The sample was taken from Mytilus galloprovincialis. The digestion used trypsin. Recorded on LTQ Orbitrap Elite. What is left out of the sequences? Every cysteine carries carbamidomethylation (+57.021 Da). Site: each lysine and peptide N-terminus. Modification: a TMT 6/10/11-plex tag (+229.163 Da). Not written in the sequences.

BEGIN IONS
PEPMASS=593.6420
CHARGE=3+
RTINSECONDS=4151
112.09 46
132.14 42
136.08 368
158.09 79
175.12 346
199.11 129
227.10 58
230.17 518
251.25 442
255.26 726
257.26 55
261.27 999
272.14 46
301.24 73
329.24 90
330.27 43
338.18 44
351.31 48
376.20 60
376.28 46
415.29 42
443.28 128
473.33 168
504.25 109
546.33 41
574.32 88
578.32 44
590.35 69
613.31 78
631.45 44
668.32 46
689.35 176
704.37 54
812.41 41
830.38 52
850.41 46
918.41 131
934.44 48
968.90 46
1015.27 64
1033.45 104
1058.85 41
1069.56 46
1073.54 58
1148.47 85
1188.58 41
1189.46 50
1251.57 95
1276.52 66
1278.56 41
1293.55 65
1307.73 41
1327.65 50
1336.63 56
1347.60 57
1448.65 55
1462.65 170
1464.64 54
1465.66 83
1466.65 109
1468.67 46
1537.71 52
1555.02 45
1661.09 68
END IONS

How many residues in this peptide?
11 amino acid residues.

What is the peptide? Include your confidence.
VNMDNDDDKVR - 99%

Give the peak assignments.
175.12 [y1] | 631.45 [y3] | 1336.63 [y9] | 329.24 [b1] | 443.28 [b2] | 574.32 [b3] | 689.35 [b4] | 918.41 [b6] | 1033.45 [b7] | 1148.47 [b8] | 158.09 [y1-NH3] | 1073.54 [y7-NH3] | 1188.58 [y8-NH3] | 301.24 [a1] | 415.29 [a2] | 546.33 [a3] | 112.09 [imm(R-NH3)] | 230.17 [intact tag]